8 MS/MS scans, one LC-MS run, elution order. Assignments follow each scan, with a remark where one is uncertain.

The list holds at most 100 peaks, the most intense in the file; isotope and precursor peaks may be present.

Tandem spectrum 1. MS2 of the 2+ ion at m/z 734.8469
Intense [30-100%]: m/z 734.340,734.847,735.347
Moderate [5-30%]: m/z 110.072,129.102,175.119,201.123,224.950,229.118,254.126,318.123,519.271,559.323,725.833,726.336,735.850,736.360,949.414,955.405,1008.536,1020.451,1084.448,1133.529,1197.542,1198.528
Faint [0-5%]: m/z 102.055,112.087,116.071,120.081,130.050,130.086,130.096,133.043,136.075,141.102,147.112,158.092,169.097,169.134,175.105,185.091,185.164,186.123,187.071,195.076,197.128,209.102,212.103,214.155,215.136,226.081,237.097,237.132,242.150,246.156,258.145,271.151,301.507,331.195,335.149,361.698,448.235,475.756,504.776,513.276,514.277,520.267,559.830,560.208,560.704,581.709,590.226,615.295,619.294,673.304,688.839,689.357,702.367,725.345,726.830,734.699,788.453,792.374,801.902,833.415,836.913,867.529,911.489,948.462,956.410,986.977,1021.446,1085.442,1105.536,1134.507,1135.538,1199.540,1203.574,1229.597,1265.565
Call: NRLEC[Carbamidomethyl]FEAIC[Carbamidomethyl]R selected as M+1
Confidence in the match: 0.99
Runners-up: none
Marked peaks: imm. E (102.06); imm. R-NH3 (112.09); imm. F (120.08); imm. C(cam) (133.04); y1-NH3 (158.09); y1 (175.12); b2-NH3 (254.13); b2 (271.15); y2-NH3 (318.12); y2 (335.15); y3 (448.24); b4 (513.28); b4 13C (514.28); y4 (519.27); b5 (673.30); precursor-H2O²⁺ (725.35); precursor-NH3²⁺ (725.83); precursor-NH3²⁺ 13C (726.34); precursor²⁺ (734.34); precursor²⁺ 13C (734.85); precursor²⁺ 13C2 (735.35); precursor²⁺ 13C3 (735.85); b7 (949.41); y7 (955.41); y7 13C (956.41); b8 (1020.45); b8 13C (1021.45); y8 (1084.45); y8 13C (1085.44); a9 (1105.54); b9 (1133.53); y9 (1197.54)

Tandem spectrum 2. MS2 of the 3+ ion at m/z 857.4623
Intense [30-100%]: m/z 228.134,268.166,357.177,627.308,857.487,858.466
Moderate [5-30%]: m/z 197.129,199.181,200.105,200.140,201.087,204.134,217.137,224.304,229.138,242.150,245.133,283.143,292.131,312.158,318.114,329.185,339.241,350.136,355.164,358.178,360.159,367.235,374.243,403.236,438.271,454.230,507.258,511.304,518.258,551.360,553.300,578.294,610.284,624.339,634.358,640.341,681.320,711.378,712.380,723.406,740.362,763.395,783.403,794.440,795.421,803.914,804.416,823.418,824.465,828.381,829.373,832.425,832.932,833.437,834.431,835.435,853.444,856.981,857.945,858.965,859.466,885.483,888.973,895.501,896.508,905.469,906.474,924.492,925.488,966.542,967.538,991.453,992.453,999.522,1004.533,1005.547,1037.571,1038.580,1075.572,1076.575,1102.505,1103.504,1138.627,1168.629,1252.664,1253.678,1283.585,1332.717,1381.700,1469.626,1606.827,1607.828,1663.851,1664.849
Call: [Carbamidomethyl]-IGEPVAVALGPGAENTAAALAEHGAVK
Confidence in the match: 0.75
Runners-up: none
Marked peaks: a2 (200.14); b2 (228.13); b2 13C (229.14); internal AVA (242.15); internal PVA (268.17); internal GPGA (283.14); y6-NH3²⁺ (312.16); a3 (329.19); internal PGAE (355.16); b3 (357.18); b3 13C (358.18); internal PVAV (367.24); y4 (374.24); internal PVAVA (438.27); b4 (454.23); y5 (511.30); internal PVAVAL (551.36); b5 (553.30); b6 (624.34); y6 (640.34); y7 (711.38); y7 13C (712.38); b7 (723.41); b8 (794.44); y17²⁺ (803.91); y17²⁺ 13C (804.42); y18-H2O²⁺ (823.42); y8 (824.47); y18²⁺ (832.43); y18²⁺ 13C (832.93); y18²⁺ 13C2 (833.44); y19²⁺ (888.97); y9 (895.50); y9 13C (896.51); y20²⁺ (924.49); y10 (966.54); y10 13C (967.54); y11 (1037.57); y11 13C (1038.58); y12 (1138.63); y13 (1252.66); y13 13C (1253.68); y14 (1381.70); y17 (1606.83); y17 13C (1607.83); y18 (1663.85); y18 13C (1664.85)

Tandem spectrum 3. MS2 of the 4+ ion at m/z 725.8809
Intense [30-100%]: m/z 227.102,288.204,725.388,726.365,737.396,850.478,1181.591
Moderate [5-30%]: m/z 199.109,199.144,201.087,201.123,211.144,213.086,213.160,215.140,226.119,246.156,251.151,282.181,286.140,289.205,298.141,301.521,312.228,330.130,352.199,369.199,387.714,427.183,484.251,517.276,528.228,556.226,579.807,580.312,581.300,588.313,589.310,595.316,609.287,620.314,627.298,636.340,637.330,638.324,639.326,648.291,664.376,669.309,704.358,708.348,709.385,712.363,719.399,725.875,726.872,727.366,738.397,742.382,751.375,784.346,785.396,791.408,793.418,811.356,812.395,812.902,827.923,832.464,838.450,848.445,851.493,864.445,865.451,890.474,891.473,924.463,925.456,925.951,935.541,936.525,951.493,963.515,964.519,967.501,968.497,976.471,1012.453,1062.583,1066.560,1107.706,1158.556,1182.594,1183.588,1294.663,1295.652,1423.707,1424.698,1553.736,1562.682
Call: IHTSAAGVLVTPEAEEIDVEIHANDLR selected as M+1
Confidence in the match: 0.99
Runners-up: none
Marked peaks: internal TP (199.11); internal EA (201.09); internal VT (201.12); internal VL (213.16); internal PE (227.10); b2 (251.15); y5-NH3²⁺ (286.14); y2 (288.20); y2 13C (289.21); internal PEA (298.14); internal VLV (312.23); internal EAE (330.13); b3 (352.20); b8²⁺ (369.20); internal PEAE (427.18); y8²⁺ (484.25); y4 (517.28); internal PEAEE (556.23); b6 (581.30); y5 (588.31); b7-H2O (620.31); b7 (638.32); b7 13C (639.33); internal PEAEEI (669.31); y6-NH3 (708.35); y12²⁺ (712.36); b8 (737.40); b8 13C (738.40); y14²⁺ (812.40); y14²⁺ 13C (812.90); b9-H2O (832.46); y7 (838.45); b9 (850.48); y16²⁺ (925.46); y16²⁺ 13C (925.95); y8 (967.50); y8 13C (968.50); y9 (1066.56); y10 (1181.59); y10 13C (1182.59); y10 13C2 (1183.59); y11 (1294.66); y12 (1423.71)

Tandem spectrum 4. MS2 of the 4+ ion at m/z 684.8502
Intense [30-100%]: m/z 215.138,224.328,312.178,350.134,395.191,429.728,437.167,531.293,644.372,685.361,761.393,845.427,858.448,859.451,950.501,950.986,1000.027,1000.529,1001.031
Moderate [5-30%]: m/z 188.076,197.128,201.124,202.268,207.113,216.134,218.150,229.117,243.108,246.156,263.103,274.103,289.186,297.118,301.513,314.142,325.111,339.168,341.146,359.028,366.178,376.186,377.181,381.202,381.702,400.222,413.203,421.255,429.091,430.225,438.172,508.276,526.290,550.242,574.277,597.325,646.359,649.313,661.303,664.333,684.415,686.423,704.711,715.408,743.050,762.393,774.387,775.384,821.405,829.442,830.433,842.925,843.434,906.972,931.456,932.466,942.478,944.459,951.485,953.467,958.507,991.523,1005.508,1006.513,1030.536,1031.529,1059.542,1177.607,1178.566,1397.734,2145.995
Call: ADSSFDIVSKVERQEVDNALNQAAK selected as M+2
Confidence in the match: 0.99
Runners-up: none
Marked peaks: y2-NH3 (201.12); y2 (218.15); b3 (274.10); y3 (289.19); internal SFD (350.13); internal FDI (376.19); y4-NH3 (400.22); internal DSSF (437.17); internal DSSF 13C (438.17); y5 (531.29); y6 (644.37); y19³⁺ (704.71); y7 (715.41); y20³⁺ (743.05); y8 (829.44); y15²⁺ (842.93); y15²⁺ 13C (843.43); y16²⁺ (906.97); b17-H2O²⁺ (944.46); y17²⁺ (950.50); b17²⁺ (953.47); y18-NH3²⁺ (991.52); y18²⁺ (1000.03); y18²⁺ 13C (1000.53); y18²⁺ 13C2 (1001.03)

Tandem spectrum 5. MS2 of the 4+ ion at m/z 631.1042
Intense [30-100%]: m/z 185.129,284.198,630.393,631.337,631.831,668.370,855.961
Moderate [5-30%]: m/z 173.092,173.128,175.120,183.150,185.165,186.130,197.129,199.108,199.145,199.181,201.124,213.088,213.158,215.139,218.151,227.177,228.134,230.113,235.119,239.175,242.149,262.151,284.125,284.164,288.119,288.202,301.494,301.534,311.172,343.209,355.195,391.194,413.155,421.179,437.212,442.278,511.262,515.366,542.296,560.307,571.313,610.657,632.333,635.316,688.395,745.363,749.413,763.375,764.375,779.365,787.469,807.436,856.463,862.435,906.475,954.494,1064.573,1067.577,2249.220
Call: ALVVAASPTPHADILNYVKDNLAK selected as M+1
Confidence in the match: 0.90
Runners-up: none
Marked peaks: b2 (185.13); b2 13C (186.13); y2-NH3 (201.12); y2 (218.15); internal AAS (230.11); internal VAA (242.15); b3 (284.20); internal LNY (391.19); internal HADI (437.21); y5-H2O (542.30); y5 (560.31); y6 (688.40); y7 (787.47); y14²⁺ (807.44); y15²⁺ (855.96); y15²⁺ 13C (856.46); y16²⁺ (906.48); y9 (1064.57)

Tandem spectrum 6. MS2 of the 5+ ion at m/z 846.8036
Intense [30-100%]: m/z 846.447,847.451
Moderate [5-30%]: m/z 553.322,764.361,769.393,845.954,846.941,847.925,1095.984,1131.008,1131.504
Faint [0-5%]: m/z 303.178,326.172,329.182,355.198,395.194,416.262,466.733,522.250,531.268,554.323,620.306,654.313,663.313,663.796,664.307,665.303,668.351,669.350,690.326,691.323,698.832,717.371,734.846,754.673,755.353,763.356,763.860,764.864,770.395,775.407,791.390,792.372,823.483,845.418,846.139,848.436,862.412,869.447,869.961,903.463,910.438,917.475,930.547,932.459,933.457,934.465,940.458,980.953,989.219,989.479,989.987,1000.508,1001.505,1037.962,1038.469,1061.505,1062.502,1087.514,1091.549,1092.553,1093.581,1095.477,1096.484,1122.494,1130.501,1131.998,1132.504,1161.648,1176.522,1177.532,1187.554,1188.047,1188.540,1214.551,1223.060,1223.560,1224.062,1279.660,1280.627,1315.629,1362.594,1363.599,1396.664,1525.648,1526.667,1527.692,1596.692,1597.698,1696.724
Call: GFASDNYAGAHPEVLAALALAN[Deamidated]GGHQVAYGEDEYTDHLQR selected as M+1
Confidence in the match: 0.80
Runners-up: GFASDNYAGAHPEVLAALALANGGHQVAYGEDEYTDHLQR selected as M+2 (0.05)
Deamidation and a 13C precursor both add about 1 Da.
Marked peaks (top candidate): y2 (303.18); internal PEV (326.17); y3 (416.26); y7²⁺ (466.73); y8-H2O²⁺ (522.25); y4 (553.32); y4 13C (554.32); y5 (668.35); y5 13C (669.35); y6 (769.39); y6 13C (770.40); b16-NH3²⁺ (792.37); y7 (932.46); y7 13C (933.46); y7 13C2 (934.47); y16²⁺ (980.95); y18²⁺ (1037.96); y18²⁺ 13C (1038.47); y8 (1061.51); y8 13C (1062.50); y19²⁺ (1095.48); y19²⁺ 13C (1095.98); y19²⁺ 13C2 (1096.48); y20²⁺ (1131.01); y20²⁺ 13C (1131.50); y20²⁺ 13C2 (1132.00); y20²⁺ 13C3 (1132.50); y9 (1176.52); y9 13C (1177.53); y21²⁺ (1187.55); y21²⁺ 13C (1188.05); y21²⁺ 13C2 (1188.54); y22-NH3²⁺ (1214.55); y22²⁺ (1223.06); y22²⁺ 13C (1223.56); y22²⁺ 13C2 (1224.06); y11 (1362.59); y11 13C (1363.60); y12 (1525.65); y13 (1596.69); y13 13C (1597.70)

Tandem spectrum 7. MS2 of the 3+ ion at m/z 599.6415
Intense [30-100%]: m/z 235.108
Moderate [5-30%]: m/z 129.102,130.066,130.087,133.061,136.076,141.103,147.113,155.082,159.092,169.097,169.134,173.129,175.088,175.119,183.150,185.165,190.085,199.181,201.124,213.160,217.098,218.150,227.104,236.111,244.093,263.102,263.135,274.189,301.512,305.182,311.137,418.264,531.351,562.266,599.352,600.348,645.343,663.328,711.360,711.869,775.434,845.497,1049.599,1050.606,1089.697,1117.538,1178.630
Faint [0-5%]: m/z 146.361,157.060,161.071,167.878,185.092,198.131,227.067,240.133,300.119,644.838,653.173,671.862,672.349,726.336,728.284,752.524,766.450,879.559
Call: DFIDQEGFEK[Carbamidomethyl]LLSAK
Confidence in the match: 0.60
Runners-up: DFIDQEGFE[Carbamidomethyl]KLLSAK (0.15)
The fragments leave the site open.
Marked peaks (top candidate): y1-H2O (129.10); y1-NH3 (130.09); y1 (147.11); y2-NH3 (201.12); y2 (218.15); a2 (235.11); a2 13C (236.11); b2 (263.10); y3 (305.18); y4 (418.26); y5 (531.35); y11-NH3²⁺ (645.34); y12²⁺ (711.36); y9 (1049.60); y9 13C (1050.61); y10 (1178.63)

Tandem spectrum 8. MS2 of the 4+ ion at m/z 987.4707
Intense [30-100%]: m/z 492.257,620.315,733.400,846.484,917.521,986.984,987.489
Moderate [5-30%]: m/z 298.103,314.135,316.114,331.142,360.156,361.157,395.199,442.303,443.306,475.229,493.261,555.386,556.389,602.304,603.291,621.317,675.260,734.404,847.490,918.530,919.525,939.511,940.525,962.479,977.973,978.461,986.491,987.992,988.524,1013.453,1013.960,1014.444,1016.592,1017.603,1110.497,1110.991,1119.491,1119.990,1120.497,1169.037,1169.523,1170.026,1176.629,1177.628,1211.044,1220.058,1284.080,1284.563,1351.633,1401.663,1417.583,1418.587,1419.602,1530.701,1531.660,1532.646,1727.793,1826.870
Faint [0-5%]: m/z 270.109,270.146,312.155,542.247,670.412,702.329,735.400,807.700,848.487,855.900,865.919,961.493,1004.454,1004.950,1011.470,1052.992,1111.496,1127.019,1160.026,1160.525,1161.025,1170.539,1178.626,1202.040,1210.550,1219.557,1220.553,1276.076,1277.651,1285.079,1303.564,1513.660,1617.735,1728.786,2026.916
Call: EGEPFDPTIHEALMHSYAPDVTETTC[Carbamidomethyl]VAILQPGYR selected as M+2
Confidence in the match: 0.90
Runners-up: none
Marked peaks: b3-H2O (298.10); internal PDV (312.16); internal DPT (314.14); b3 (316.11); internal C[Carbamidomethyl]VA (331.14); internal PFD (360.16); internal TC[Carbamidomethyl]V (361.16); y3 (395.20); y4-NH3 (475.23); y4 (492.26); y4 13C (493.26); internal PDVTE (542.25); y5-NH3 (603.29); y5 (620.32); y5 13C (621.32); b6 (675.26); y6 (733.40); y6 13C (734.40); y7 (846.48); y7 13C (847.49); y7 13C2 (848.49); y8 (917.52); y8 13C (918.53); b18-H2O²⁺ (1004.45); b18-H2O²⁺ 13C (1004.95); b18²⁺ (1013.45); b18²⁺ 13C (1013.96); y9 (1016.59); y9 13C (1017.60); b19-H2O²⁺ (1052.99); b20-H2O²⁺ (1110.50); b20-H2O²⁺ 13C (1110.99); b20-H2O²⁺ 13C2 (1111.50); b20²⁺ (1119.49); b20²⁺ 13C (1119.99); b20²⁺ 13C2 (1120.50); b21-H2O²⁺ (1160.03); b21-H2O²⁺ 13C (1160.53); b21-H2O²⁺ 13C2 (1161.03); b21²⁺ (1169.04); y10 (1176.63); y10 13C (1177.63); y10 13C2 (1178.63); b22-H2O²⁺ (1210.55); b22-H2O²⁺ 13C (1211.04); b22²⁺ (1219.56); b22²⁺ 13C (1220.06); b22²⁺ 13C2 (1220.55); y11 (1277.65); b23²⁺ (1284.08)

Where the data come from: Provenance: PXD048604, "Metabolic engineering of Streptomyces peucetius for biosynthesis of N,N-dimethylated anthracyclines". Organism of origin: Streptomyces peucetius subsp. caesius. Digestion of the proteins employed trypsin. Precursors were fragmented using HCD; instrument: Q Exactive HF.